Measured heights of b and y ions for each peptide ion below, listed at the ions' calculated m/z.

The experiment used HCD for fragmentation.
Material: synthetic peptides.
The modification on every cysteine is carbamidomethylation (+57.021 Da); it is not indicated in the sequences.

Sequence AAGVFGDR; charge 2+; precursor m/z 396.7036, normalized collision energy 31
143.0815 (33) <b2>
175.1190 (32) <y1>
200.1030 (30) <b3>
247.6215 (4) <y4 2+>
290.1459 (2) <y2>
299.1714 (2) <b4>
347.1674 (26) <y3>
494.2358 (100) <y4>
593.3042 (10) <y5>
650.3256 (82) <y6>
721.3628 (12) <y7>

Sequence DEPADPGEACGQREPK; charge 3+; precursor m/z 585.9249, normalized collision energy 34
147.1128 (3) <y1>
244.1656 (12) <y2>
245.0768 (8) <b2>
473.2322 (3) <y8 2+>
529.3093 (1) <y4>
537.7535 (1) <y9 2+>
566.2642 (4) <y10 2+>
614.7906 (100) <y11 2+>
672.3041 (16) <y12 2+>
707.8226 (13) <y13 2+>
714.3893 (4) <y6>
756.3490 (18) <y14 2+>
874.4200 (4) <y7>
945.4571 (6) <y8>
1074.4996 (1) <y9>
1131.5211 (2) <y10>
1228.5739 (7) <y11>

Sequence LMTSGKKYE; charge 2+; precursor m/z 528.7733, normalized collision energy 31
148.0604 (9) <y1>
245.1318 (32) <b2>
311.1237 (10) <y2>
346.1795 (8) <b3>
356.1872 (8) <y6 2+>
406.7111 (60) <y7 2+>
439.2187 (15) <y3>
455.2468 (6) <b8 2+>
472.2313 (54) <y8 2+>
624.3351 (14) <y5>
711.3672 (32) <y6>
746.4229 (5) <b7>
812.4149 (100) <y7>
909.4863 (6) <b8>
943.4553 (14) <y8>

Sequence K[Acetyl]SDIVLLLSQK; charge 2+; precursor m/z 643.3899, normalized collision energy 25
147.1128 (9) <y1>
258.1448 (58) <b2>
275.1714 (9) <y2>
362.2034 (78) <y3>
373.1718 (51) <b3>
462.7919 (1) <b8 2+>
475.2875 (58) <y4>
486.2558 (51) <b4>
558.3372 (1) <y10 2+>
585.3243 (40) <b5>
588.3715 (49) <y5>
698.4083 (28) <b6>
701.4556 (88) <y6>
800.5240 (100) <y7>
811.4924 (32) <b7>
913.6081 (27) <y8>
924.5764 (24) <b8>
1011.6085 (4) <b9>
1028.6350 (82) <y9>
1115.6670 (36) <y10>
1139.6670 (2) <b10>

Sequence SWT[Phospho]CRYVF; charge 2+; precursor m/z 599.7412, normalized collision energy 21
166.0863 (49) <y1>
265.1547 (18) <y2>
274.1186 (64) <b2>
428.2180 (3) <y3>
455.1326 (12) <b3>
467.6675 (34) <b6 2+>
517.2017 (100) <b7 2+>
556.2252 (11) <y7 2+>
584.3191 (7) <y4>
744.3497 (26) <y5>
771.2644 (10) <b5>
925.3638 (55) <y6>
934.3277 (44) <b6>
1033.3961 (56) <b7>

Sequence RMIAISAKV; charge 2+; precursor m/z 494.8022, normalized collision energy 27
118.0863 (7) <y1>
246.1812 (17) <y2>
317.2183 (3) <y3>
336.6967 (2) <b6 2+>
404.2504 (5) <y4>
436.2628 (5) <b8 2+>
472.2701 (7) <b4>
585.3541 (23) <b5>
672.3862 (23) <b6>
743.4233 (100) <b7>
871.5182 (6) <b8>

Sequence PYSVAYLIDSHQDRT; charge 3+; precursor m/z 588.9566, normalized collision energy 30
120.0655 (97) <y1>
261.1234 (58) <b2>
276.1666 (38) <y2>
348.1554 (44) <b3>
372.1752 (39) <y6 2+>
391.1936 (20) <y3>
429.6887 (23) <y7 2+>
486.2307 (34) <y8 2+>
518.2609 (16) <b5>
519.2521 (29) <y4>
542.7727 (30) <y9 2+>
624.3044 (37) <y10 2+>
656.3110 (26) <y5>
659.8229 (73) <y11 2+>
709.3572 (52) <y12 2+>
743.3431 (52) <y6>
752.8732 (95) <y13 2+>
834.4048 (38) <y14 2+>
858.3701 (100) <y7>
971.4541 (79) <y8>
1084.5382 (58) <y9>
1318.6385 (22) <y11>